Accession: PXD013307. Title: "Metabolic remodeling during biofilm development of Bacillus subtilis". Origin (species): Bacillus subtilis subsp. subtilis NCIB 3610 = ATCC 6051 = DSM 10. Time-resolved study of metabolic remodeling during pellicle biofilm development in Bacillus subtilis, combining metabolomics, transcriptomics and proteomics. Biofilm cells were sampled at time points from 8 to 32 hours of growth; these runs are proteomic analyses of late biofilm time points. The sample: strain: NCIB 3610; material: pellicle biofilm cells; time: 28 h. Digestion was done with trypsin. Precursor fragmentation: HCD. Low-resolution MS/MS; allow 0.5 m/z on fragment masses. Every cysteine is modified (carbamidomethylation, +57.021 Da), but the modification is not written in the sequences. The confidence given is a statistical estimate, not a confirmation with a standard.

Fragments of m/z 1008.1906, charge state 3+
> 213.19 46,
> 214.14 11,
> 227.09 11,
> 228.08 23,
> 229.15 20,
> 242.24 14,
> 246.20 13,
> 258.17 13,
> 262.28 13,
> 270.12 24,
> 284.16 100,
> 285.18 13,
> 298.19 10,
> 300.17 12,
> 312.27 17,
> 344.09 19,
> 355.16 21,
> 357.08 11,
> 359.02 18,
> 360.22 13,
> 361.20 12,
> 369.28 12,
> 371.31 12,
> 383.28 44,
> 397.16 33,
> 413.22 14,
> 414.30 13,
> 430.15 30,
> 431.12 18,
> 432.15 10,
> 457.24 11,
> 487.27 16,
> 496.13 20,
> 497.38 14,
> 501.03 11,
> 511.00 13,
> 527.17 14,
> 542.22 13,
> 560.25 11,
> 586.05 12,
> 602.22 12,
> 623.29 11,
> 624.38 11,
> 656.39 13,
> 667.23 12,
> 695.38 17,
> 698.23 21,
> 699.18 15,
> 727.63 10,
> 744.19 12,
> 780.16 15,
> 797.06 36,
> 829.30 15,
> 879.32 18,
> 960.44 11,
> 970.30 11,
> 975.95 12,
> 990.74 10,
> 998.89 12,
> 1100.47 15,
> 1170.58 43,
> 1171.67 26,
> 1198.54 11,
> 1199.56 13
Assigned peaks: {"527.17": "y4", "698.23": "y6", "960.44": "y8", "1170.58": "y10", "213.19": "b2", "284.16": "b3", "383.28": "b4", "975.95": "b19^2", "623.29": "y5-H2O", "1171.67": "y10+i"}
Assignment: VLAVVLDAGTNQESLLNDPLYVGNQHSR
Confidence: strong, 90%
Other contenders: n/a
Formula: C131H212N38O44
Error: -0.7 ppm
Share of listed intensity explained: 29%
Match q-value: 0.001
Species: Bacillus subtilis